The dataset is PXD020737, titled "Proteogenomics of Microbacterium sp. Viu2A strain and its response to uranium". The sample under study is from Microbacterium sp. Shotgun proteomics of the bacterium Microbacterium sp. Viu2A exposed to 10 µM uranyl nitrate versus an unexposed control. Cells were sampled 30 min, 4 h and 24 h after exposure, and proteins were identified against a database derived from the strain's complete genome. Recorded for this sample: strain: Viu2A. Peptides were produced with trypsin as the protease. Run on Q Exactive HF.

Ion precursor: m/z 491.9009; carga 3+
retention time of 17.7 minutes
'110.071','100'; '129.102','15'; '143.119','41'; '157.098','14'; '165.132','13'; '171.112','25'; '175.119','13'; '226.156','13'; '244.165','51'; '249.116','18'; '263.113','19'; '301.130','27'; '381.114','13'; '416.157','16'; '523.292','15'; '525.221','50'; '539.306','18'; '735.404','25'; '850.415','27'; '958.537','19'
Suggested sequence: HYSHVGTGNYNPK (fairly high)
Modified residues: none
Theoretical neutral mass: 1472.6797 Da
Error: +0.8 ppm
Share of listed intensity explained: 59%
Cleavages seen: 4 of 12
Measured neutral mass: 1472.681 Da
Order not shown by the fragments: H1-Y2, S3-H4, G6-N11, P12-K13
Fragment matches:
110.071  immonium H
244.165  y2
525.221  b4
301.130  b2
850.415  y8
263.113  b4^2
129.102  y1-18
157.098  internal VG
226.156  y2-18